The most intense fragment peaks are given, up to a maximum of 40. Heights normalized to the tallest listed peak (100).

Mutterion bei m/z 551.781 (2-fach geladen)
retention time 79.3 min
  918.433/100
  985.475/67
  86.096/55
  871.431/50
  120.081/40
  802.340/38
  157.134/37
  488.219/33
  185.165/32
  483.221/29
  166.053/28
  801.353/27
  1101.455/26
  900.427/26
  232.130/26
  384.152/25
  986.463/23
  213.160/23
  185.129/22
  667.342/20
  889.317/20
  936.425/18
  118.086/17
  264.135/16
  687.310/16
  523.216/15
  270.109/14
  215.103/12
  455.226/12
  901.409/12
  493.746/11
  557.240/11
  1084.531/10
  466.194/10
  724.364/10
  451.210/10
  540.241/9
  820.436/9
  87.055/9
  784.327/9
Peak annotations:
86.096: imm(L/I)
87.055: imm(N)
118.086: y1+
120.081: imm(F)
157.134: a2+
185.129: b2+
215.103: y2-NH3+
232.130: y2+
270.109: PGD internal
384.152: PGDN internal
483.221: PGDNV internal
540.241: PGDNVG internal
667.342: b7+
724.364: b8+
871.431: b9+
900.427: y9-H2O+
901.409: y9-NH3+
918.433: y9+
985.475: b10+
Peptide matches:
#1 ALPGDNVGFNV, 99%
Calculated mass: 1101.5455 Da
Bonds covered: 5 of 10
Measured neutral mass: 1101.547 Da
Order not fixed by the main ion series: A1-L2, P3-V7

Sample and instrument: In terms of species, the sample is from Homo sapiens. Experimental condition: run type: fraction series; strain: SK-N-MC expressing HLA-A*02:01; material: cells; health: Ewing sarcoma; treatment: untreated; extract: HLA class I peptides (bb7.2 immunoprecipitation); fraction: 2. The peptides under study were measured in the absence of a protease digestion step. The instrument in this experiment was Orbitrap Fusion.